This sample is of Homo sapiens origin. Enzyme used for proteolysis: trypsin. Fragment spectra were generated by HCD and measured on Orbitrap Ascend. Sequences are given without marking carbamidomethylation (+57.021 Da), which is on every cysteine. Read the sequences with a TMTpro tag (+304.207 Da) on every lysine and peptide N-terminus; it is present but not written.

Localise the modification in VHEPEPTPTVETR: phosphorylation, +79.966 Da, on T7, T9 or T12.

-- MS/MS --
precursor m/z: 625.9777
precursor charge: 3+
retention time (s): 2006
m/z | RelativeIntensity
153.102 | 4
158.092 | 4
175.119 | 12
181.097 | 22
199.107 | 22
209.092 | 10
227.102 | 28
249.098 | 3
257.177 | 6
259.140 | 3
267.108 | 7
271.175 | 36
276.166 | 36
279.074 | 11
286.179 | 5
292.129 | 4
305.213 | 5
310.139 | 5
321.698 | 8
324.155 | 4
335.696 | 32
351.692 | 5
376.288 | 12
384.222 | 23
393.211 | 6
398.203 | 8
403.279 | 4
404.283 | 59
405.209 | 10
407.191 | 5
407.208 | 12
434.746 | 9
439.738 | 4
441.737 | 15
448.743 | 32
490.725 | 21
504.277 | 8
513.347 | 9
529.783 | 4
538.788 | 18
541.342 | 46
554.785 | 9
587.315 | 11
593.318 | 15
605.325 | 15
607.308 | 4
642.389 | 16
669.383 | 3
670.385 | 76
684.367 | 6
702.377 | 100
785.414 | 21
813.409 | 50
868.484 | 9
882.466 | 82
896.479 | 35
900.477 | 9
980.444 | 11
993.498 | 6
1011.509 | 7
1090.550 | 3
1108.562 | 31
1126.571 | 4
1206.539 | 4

On the basis of y6 2+ at 351.692, y5 at 605.325 and y6 at 702.377, the site that fits is T7, not T9. Modification at T7 explains y2 at 276.166, y5 at 605.325 and y6 at 702.377; modification at T12 does not. The location is T7: VHEPEPT[Phospho]PTVETR.

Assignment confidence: near certain
Assigned peaks: y1-NH3 158.092, y1 175.119, int PT-H2O 181.097, int PT 199.107, int EP-H2O 209.092, int EP 227.102, int HE-H2O 249.098, y2-NH3 259.140, int HE 267.108, b2 2+ 271.175, y2 276.166, int PT[Phospho] 279.074, cleaved tag 305.213, int PEP 324.155, b3 2+ 335.696, y6 2+ 351.692, a1 376.288, b4 2+ 384.222, y7-H3PO4 2+ 393.211, b1 404.283, y3 405.209, b5-H2O 2+ 439.738, y8-H3PO4 2+ 441.737, b5 2+ 448.743, y8 2+ 490.725, y4 504.277, a2 513.347, b7-H3PO4 2+ 538.788, b2 541.342, y10-H3PO4 2+ 554.785, y5-H2O 587.315, parent-H3PO4 3+ 593.318, y5 605.325, a3 642.389, b3 670.385, y6-H2O 684.367, y6 702.377, y7-H3PO4 785.414, a5 868.484, y8-H3PO4 882.466, b5 896.479, y8 980.444, y9-H3PO4 1011.509, y10-H3PO4 1108.562, y10 1206.539